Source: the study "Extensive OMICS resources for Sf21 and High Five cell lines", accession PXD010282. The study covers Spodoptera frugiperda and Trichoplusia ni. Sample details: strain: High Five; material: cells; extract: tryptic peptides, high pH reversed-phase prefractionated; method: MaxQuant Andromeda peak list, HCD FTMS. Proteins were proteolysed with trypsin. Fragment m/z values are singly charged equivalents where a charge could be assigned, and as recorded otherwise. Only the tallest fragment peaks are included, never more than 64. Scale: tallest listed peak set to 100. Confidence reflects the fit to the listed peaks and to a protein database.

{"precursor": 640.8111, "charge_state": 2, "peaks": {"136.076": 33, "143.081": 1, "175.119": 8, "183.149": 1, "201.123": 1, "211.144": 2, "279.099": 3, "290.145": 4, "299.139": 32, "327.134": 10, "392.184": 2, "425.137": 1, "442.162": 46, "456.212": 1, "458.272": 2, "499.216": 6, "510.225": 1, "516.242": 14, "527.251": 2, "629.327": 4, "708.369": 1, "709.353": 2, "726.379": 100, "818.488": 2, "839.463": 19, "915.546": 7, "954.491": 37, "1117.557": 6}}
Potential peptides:
1) YYDLPLPEDR (confidence 99%)
Chemical formula: C59H85N13O19
Calculated monoisotopic mass: 1279.6085 Da
Source protein: Glutamine synthetase (LOC113496121, A0A7E5VRZ6)
Organism: Trichoplusia ni
Order not shown by the fragments: P7-E8
Labelled peaks: 136.076 is Y immonium | 175.119 is y1 | 183.149 is int LP-CO | 211.144 is int LP | 279.099 is int YD | 290.145 is y2 | 299.139 is a2 | 327.134 is b2 | 392.184 is int YDL | 442.162 is b3 | 499.216 is y4-NH3 | 516.242 is y4 | 629.327 is y5 | 708.369 is y6-H2O | 709.353 is y6-NH3 | 726.379 is y6 | 839.463 is y7 | 954.491 is y8 | 1117.557 is y9